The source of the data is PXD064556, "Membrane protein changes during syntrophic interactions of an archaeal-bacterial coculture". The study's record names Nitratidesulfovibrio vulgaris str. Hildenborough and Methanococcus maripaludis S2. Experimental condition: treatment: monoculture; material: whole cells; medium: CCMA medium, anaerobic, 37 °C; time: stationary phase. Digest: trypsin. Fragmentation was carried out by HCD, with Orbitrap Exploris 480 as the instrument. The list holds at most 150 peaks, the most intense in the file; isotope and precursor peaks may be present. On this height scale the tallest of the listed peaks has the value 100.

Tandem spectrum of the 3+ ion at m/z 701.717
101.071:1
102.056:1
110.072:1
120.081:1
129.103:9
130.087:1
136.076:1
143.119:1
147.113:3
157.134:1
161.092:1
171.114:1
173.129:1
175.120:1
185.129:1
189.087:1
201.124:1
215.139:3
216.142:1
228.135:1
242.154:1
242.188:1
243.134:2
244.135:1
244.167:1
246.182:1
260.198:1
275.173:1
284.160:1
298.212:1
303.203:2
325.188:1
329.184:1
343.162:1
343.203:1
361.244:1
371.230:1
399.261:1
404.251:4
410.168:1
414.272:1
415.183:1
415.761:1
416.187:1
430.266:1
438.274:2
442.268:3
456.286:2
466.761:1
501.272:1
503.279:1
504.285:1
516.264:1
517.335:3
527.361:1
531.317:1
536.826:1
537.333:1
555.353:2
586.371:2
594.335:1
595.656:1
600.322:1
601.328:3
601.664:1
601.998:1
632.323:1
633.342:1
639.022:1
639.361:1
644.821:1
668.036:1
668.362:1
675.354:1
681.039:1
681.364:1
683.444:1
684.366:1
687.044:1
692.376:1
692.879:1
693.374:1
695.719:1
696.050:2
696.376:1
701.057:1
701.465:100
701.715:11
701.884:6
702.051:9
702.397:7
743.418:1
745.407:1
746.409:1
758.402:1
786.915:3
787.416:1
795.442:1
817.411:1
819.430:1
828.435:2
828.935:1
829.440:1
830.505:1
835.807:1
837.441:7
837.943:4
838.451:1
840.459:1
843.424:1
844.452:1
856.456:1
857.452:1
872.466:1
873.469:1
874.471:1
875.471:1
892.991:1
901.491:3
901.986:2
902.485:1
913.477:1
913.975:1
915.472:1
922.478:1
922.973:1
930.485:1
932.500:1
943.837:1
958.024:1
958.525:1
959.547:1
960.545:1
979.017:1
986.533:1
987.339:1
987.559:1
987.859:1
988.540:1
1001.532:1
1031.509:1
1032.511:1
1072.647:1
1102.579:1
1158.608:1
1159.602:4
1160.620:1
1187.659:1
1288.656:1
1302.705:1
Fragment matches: 102.056 E immonium, 129.103 y1-H2O, 130.087 y1-NH3, 147.113 y1, 161.092 a2, 189.087 b2, 242.188 y2-H2O, 260.198 y2, 284.160 b3-H2O, 361.244 y3, 415.761 y7²⁺, 430.266 b4, 516.264 b10²⁺, 531.317 b5, 536.826 y9²⁺, 594.335 y10²⁺, 601.328 y16³⁺, 601.664 y16³⁺ isotope, 601.998 y16³⁺ 2nd isotope, 639.022 y17³⁺, 639.361 y17³⁺ isotope, 668.036 y18³⁺, 684.366 b7-H2O, 692.376 y12-H2O²⁺, 692.879 y12-NH3²⁺, 695.719 prec-H2O³⁺, 696.050 prec-H2O³⁺ isotope, 701.715 prec³⁺, 702.051 prec³⁺ isotope, 758.402 y13²⁺, 786.915 y14²⁺, 787.416 y14²⁺ isotope, 828.435 y15-H2O²⁺, 828.935 y15-H2O²⁺ isotope, 829.440 y15-H2O²⁺ 2nd isotope, 830.505 y7, 837.441 y15²⁺, 837.943 y15²⁺ isotope, 838.451 y15²⁺ 2nd isotope, 892.991 y16-NH3²⁺, 901.491 y16²⁺, 901.986 y16²⁺ isotope, 902.485 y16²⁺ 2nd isotope, 913.477 b17-H2O²⁺, 913.975 b17-H2O²⁺ isotope, 922.478 b17²⁺, 922.973 b17²⁺ isotope, 958.024 y17²⁺, 958.525 y17²⁺ isotope, 959.547 y8, 960.545 y8 isotope, 979.017 b18²⁺, 1001.532 y18²⁺, 1031.509 b10, 1032.511 b10 isotope, 1072.647 y9, 1187.659 y10, 1302.705 y11
Sequences that fit:
#1 TSIKTGNVDDLELRAETLK [99%]
Mods: none
Formula: C89H155N25O33
Monoisotopic mass: 2102.1219 Da
Intensity explained: 32%
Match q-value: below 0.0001
Species: Methanococcus maripaludis
Observed mass: 2102.129 Da
Residues the ladder does not order: N7-V8, L13-E16
Probably mixed in: LEGDLQIEEVGAK, 2+, precursor 700.87. Ions: 243.134 b2, 275.173 y3, 415.183 b4, 632.323 y6, 745.407 y7, 873.469 y8, 1158.608 y11